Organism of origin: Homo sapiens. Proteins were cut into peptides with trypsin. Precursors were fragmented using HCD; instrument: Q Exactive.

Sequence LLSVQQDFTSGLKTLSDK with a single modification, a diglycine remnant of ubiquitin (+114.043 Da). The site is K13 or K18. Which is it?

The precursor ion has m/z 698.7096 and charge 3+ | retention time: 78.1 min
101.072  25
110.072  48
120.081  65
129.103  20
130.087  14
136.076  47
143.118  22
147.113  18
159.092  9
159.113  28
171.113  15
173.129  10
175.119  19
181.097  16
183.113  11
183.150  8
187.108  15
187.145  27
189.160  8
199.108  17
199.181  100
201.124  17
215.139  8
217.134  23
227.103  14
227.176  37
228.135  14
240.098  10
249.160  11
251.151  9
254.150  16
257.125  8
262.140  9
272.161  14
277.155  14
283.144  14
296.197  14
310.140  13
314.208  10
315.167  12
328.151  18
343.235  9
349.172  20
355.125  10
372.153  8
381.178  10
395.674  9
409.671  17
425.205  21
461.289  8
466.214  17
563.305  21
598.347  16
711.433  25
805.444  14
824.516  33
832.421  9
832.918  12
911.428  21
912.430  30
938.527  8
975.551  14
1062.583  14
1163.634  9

Localized to K13: LLSVQQDFTSGLK[GG]TLSDK. The signal assigned to y1 at 147.113, y3 at 349.172 and y5 at 563.305 is compatible with K13 and not with K18.

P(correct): 99%
Fragment annotation: 199.181 (a2) | 120.081 (imm. F) | 227.176 (b2) | 101.072 (imm. Q) | 563.305 (y5) | 349.172 (y3) | 129.103 (y1-H2O) | 147.113 (y1) | 296.197 (b3-H2O) | 805.444 (y6) | 975.551 (y8) | 130.087 (y1-NH3) | 1062.583 (y9) | 832.918 (y14-NH3 2+) | 315.167 (internal SVQ) | 314.208 (b3) | 262.140 (y2) | 832.421 (y14-H2O 2+) | 1163.634 (y10) | 372.153 (internal QQD)